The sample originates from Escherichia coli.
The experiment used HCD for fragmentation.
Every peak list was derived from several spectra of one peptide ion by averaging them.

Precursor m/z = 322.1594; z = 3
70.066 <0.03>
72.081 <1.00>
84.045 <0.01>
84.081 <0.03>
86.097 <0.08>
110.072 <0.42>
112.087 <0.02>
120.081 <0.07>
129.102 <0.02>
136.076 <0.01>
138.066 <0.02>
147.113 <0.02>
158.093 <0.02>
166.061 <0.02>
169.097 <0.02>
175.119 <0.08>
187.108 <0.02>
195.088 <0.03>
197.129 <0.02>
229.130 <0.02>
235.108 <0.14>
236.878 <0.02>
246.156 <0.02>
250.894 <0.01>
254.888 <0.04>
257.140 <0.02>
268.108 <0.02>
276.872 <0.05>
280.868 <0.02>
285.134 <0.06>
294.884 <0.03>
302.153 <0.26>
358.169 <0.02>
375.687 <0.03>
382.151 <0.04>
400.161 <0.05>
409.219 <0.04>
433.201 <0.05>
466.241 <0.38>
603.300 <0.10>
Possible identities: {"VDFHGYAR": "secure"}
Monoisotopic mass: 963.4563 Da | Intensity explained: 84% | Cleavages seen: 7 of 7 | Source protein: Maltoporin (lamB, P02943) | Location: 26-33 | Taxon: Escherichia coli
Peak identities: imm. V at 72.081, imm. H at 110.072, imm. R-NH3 at 112.087, imm. F at 120.081, imm. Y at 136.076, y1-NH3 at 158.093, y1 at 175.119, a2 at 187.108, internal-HG at 195.088, y2-NH3 at 229.130, internal-YA at 235.108, y2 at 246.156, internal-FH-CO at 257.140, internal-FH at 285.134, y5++ at 302.153, y6++ at 375.687, internal-DFH at 400.161, y3 at 409.219, y7++ at 433.201, y4 at 466.241, y5 at 603.300